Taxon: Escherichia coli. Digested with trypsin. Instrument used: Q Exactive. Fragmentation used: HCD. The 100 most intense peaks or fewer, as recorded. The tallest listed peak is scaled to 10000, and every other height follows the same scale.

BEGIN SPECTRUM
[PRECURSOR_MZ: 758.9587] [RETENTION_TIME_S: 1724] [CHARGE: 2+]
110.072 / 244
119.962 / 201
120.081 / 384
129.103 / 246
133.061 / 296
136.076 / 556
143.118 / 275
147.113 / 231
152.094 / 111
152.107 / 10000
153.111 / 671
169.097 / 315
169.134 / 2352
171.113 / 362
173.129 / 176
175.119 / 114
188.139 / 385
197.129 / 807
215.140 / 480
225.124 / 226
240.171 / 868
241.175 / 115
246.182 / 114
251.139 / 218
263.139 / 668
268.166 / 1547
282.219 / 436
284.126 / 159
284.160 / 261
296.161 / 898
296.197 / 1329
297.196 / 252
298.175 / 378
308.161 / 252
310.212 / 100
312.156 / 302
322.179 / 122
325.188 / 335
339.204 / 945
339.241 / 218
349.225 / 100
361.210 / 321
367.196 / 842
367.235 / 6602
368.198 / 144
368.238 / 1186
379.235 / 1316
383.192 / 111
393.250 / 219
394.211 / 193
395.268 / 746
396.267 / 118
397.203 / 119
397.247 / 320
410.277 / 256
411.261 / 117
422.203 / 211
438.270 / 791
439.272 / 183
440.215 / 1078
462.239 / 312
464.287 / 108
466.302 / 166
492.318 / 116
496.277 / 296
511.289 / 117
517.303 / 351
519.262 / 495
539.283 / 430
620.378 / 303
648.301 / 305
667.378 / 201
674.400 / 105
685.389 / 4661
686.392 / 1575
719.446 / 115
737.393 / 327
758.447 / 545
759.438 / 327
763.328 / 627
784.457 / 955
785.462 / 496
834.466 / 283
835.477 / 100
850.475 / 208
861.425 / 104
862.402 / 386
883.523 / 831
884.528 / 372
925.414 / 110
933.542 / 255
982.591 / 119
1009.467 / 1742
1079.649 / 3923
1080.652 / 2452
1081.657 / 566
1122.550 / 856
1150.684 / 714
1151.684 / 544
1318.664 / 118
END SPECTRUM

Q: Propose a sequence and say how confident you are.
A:
* VAK(+68.03)APVVVPAGVDVK: firm

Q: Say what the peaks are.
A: y1 +K (147.113), y2 +V (246.182), y3 +D (361.210), y5 +GV (517.303), y7 +PA (685.389), y8 +V (784.457), y9 +V (883.523), y10 +V (982.591), y11 +P (1079.649), y12 +A (1150.684), b2 +VA (171.113), b3 +K(+68.03) (367.235), b4 +A (438.270), y1-H2O (129.103), y7-H2O (667.378), b3-H2O (349.225), a2 (143.118), a3 (339.241), a4 (410.277), int APV (268.166), int PVV (296.197), int VPAG (325.188), int AK(+68.03)A (339.204), int PVVV (395.268), int PAGVD (440.215), int K(+68.03)APV (464.287), int PVVVP (492.318), int PAGVDV (539.283), b3 M+1 (368.238), int PVVV M+1 (396.267), b4 M+1 (439.272), y7 M+1 (686.392), y8 M+1 (785.462), y9 M+1 (884.528), y11 M+1 (1080.652), y11 M+2 (1081.657), y12 M+1 (1151.684)

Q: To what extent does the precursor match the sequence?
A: Using the theoretical m/z of 758.9585, one obtains an error of +0.3 ppm.

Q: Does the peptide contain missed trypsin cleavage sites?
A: It has none.